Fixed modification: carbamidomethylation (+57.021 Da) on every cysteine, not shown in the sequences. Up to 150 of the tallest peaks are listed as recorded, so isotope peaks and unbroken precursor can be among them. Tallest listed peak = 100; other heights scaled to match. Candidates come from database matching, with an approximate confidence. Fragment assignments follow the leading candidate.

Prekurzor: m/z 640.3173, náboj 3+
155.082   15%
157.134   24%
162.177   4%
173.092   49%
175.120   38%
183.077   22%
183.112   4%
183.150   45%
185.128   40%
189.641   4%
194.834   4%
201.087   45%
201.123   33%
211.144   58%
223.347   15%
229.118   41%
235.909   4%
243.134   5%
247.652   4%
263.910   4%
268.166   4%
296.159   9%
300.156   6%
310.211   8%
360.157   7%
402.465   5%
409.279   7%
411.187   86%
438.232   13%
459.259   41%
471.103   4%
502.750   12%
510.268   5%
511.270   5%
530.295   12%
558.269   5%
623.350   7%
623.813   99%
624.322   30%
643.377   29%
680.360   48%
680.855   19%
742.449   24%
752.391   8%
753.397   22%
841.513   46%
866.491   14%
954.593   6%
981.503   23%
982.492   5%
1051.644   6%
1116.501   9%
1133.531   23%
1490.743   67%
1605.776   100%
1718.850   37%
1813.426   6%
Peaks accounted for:
157.134: internal AL-CO
173.092: a(2)+
175.120: y(1)+
183.077: b(2)-H2O+
185.128: internal AL
201.087: b(2)+
201.123: internal LD-CO
229.118: internal LD
243.134: internal LE
296.159: b(3)-H2O+
300.156: internal ALD
360.157: internal LDM
411.187: b(4)-H2O+
438.232: y(7)++
502.750: y(8)++
558.269: y(9)-H2O++
623.813: y(10)++
680.360: y(11)++
1116.501: y(9)-NH3+
1133.531: y(9)+
1490.743: y(12)+
1605.776: y(13)+
1718.850: y(14)+
Match: EALDMILEEGMENRIR
Est. probability: 99%
Mods: none
Molecular formula: C79H135N23O28S2
Theoretical neutral mass: 1917.9288 Da
Cleavages seen: 9 of 15
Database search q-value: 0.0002
Order not fixed by the main ion series: E1-A2, G10-I15

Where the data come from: The sample was obtained from Nitrososphaera viennensis EN76. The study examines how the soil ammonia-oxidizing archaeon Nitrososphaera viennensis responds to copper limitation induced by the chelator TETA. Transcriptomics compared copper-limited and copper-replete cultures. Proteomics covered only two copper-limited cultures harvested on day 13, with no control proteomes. Experimental condition: strain: EN76; material: cells; treatment: copper limitation (TETA chelator); time: 13 days; extract: TRIzol protein extract. Digested with trypsin. These spectra were measured on Q Exactive Plus. Multiply charged fragments may be listed at their singly charged m/z, since the data were charge-deconvoluted.